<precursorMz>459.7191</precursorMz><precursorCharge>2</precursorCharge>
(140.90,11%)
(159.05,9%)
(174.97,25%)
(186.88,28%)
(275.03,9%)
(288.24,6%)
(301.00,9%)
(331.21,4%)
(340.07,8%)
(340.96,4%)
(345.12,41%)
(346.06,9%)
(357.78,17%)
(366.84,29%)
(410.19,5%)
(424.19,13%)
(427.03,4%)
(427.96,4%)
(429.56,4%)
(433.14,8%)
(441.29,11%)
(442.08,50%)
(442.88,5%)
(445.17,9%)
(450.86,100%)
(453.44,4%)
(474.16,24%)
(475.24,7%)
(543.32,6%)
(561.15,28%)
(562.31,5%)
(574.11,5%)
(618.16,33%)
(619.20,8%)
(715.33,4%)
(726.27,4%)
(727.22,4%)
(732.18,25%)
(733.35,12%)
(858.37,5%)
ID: ADNGSEGLR [99%]
Modified residues: none; Elemental formula: C35H59N13O16; Calculated monoisotopic mass: 917.4203 Da; Mass error: +3.7 ppm; Bonds covered: 8 of 8; Protein match: Protein HemY (hemY, P0ACB9); Protein positions: 241-249; Organism: Escherichia coli; Measured neutral mass: 917.424 Da; Order not fixed by the main ion series: none
Peak annotations: 159.05 = a2, 174.97 = y1, 186.88 = b2, 288.24 = y2, 301.00 = b3, 340.07 = b4-18, 345.12 = y3, 366.84 = y7^2+, 424.19 = y8^2+, 427.03 = b5-18, 427.96 = b5-17, 445.17 = b5, 450.86 = parent-18^2+, 474.16 = y4, 475.24 = y4 isotope, 561.15 = y5, 562.31 = y5 isotope, 574.11 = b6, 618.16 = y6, 619.20 = y6 isotope, 715.33 = y7-17, 726.27 = b8-18, 732.18 = y7, 733.35 = y7 isotope

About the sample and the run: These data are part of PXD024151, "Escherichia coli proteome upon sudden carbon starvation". The specimen is from Escherichia coli. The study compares the proteome of Escherichia coli in exponential growth in LB with cells that were suddenly shifted to carbon-free M9 salts for 4 hours. Each condition has two biological replicates, analysed label-free. Sample details: material: cells. Digested with trypsin. Instrument: LTQ Orbitrap Elite (fragmentation by CID). Expect fragment mass errors of up to 0.5 m/z.